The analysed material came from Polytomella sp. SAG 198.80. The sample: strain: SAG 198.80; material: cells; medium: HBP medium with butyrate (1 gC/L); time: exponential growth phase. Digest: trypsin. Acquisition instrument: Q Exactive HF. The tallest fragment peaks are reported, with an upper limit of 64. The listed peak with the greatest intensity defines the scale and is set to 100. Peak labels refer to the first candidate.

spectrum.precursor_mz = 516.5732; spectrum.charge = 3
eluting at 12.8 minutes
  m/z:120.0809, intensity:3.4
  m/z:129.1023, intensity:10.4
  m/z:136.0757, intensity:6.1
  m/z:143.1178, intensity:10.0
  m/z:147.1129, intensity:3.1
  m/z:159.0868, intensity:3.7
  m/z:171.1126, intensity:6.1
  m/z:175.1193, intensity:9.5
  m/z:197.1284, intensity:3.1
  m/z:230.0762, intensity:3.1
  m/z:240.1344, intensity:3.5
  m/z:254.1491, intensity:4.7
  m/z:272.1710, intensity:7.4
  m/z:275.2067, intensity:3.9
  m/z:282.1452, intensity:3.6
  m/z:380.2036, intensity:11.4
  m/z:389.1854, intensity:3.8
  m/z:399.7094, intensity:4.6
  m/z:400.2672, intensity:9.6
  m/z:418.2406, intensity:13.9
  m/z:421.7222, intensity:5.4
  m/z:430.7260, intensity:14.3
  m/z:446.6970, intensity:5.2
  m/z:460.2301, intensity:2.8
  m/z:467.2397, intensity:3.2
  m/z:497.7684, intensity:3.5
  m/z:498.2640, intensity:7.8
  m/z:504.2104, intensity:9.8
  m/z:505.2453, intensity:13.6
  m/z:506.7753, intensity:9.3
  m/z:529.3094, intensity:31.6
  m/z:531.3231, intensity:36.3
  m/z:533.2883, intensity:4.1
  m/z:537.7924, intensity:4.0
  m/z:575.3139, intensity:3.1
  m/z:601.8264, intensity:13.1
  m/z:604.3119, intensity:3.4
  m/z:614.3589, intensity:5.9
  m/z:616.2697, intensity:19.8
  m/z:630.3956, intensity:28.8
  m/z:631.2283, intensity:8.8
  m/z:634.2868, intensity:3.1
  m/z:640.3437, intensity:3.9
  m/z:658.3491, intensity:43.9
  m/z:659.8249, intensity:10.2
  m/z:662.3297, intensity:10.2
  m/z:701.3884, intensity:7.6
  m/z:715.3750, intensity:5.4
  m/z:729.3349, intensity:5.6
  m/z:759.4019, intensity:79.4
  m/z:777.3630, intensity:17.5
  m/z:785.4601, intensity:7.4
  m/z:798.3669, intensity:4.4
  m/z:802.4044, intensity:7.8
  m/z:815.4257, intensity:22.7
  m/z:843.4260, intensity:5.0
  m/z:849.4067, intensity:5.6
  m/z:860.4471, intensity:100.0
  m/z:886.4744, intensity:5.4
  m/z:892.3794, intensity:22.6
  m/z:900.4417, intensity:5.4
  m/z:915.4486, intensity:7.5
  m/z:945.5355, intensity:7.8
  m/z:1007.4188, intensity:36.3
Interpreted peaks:
  147.1129 y1 +K
  275.2067 y2 +K
  533.2883 y4 +EE
  662.3297 y5 +E
  777.3630 y6 +D
  389.1854 y6 2+
  892.3794 y7 +D
  446.6970 y7 2+
  1007.4188 y8 +D
  504.2104 y8 2+
  129.1023 y1-H2O
  616.2697 y10-NH3 2+
  282.1452 b3-H2O
Proposed peptide: EGLQLDDDEEEKK
Match confidence: 99%
Lower-ranked matches: none close
PTMs: none | Chemical formula: C63H102N16O29 | Precursor mass error: -1.3 ppm | Share of listed intensity explained: 19% | Backbone bonds with an ion: 7 of 12 | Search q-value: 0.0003 | From protein: Histidine kinase/HSP90-like ATPase domain-containing protein (PPAR00522_LOCUS4329, A0A7S0YC02) | Position in protein: 516-528 | Order not shown by the fragments: E1-L5